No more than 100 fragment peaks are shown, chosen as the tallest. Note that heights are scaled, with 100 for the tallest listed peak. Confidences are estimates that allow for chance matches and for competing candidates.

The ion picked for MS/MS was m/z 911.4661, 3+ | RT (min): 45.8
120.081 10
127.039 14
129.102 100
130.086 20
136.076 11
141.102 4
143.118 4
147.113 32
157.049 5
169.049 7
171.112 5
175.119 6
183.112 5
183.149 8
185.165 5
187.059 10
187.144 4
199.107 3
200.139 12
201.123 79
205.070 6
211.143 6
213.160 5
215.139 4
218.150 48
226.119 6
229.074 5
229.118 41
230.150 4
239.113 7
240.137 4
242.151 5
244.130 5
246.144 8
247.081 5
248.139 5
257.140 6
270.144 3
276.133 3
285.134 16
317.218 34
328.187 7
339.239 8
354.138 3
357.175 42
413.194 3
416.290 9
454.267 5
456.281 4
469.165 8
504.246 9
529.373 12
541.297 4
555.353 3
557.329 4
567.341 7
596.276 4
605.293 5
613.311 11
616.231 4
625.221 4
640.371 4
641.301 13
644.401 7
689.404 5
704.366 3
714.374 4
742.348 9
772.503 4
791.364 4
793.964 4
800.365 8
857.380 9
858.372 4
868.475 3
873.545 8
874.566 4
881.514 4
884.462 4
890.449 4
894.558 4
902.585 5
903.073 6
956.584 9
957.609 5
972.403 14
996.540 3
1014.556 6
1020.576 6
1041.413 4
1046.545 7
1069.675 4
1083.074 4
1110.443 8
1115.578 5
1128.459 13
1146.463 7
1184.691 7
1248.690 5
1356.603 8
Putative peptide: DIQFHTDDSSPLKDIM[Oxidation]TKDLVVAK (0.99)
PTMs: oxidation on M16; Elemental formula: C119H194N30O41S; Monoisotopic mass: 2731.3738 Da; Explained intensity: 75%; Cleavages seen: 20 of 23; Precursor neutral mass: 2731.376 Da; Order not shown by the fragments: D1-I2, P11-L12
Labelled peaks: 120.081 (imm. F) | 129.102 (y1-H2O) | 130.086 (y1-NH3) | 143.118 (int VA-CO) | 147.113 (y1) | 171.112 (int VA) | 183.149 (int PL-CO) | 185.165 (int LV-CO) | 200.139 (y2-H2O) | 201.123 (a2) | 211.143 (int PL) | 213.160 (int LV) | 218.150 (y2) | 229.118 (b2) | 230.150 (int TK) | 239.113 (int HT) | 242.151 (int IQ) | 244.130 (int KD) | 248.139 (int QF-CO) | 257.140 (int FH-CO) | 276.133 (int QF) | 285.134 (int FH) | 317.218 (y3) | 328.187 (int DLV) | 339.239 (int PLK) | 354.138 (int HTD) | 357.175 (b3) | 413.194 (int QFH) | 416.290 (y4) | 454.267 (int PLKD) | 456.281 (int KDLV) | 469.165 (int HTDD) | 504.246 (b4) | 529.373 (y5) | 567.341 (y10++) | 613.311 (a5) | 641.301 (b5) | 644.401 (y6) | 742.348 (b6) | 772.503 (y7) | 791.364 (b14-H2O++) | 793.964 (y14++) | 800.365 (b14++) | 857.380 (b7) | 873.545 (y8) | 972.403 (b8) | 1020.576 (y9) | 1041.413 (b9-H2O) | 1046.545 (y19++) | 1128.459 (b10-H2O) | 1146.463 (b10) | 1184.691 (y11-CH4SO) | 1248.690 (y11) | 1356.603 (b12)

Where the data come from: Digest: trypsin. Peptides were fragmented with HCD and the spectra were recorded on Q Exactive.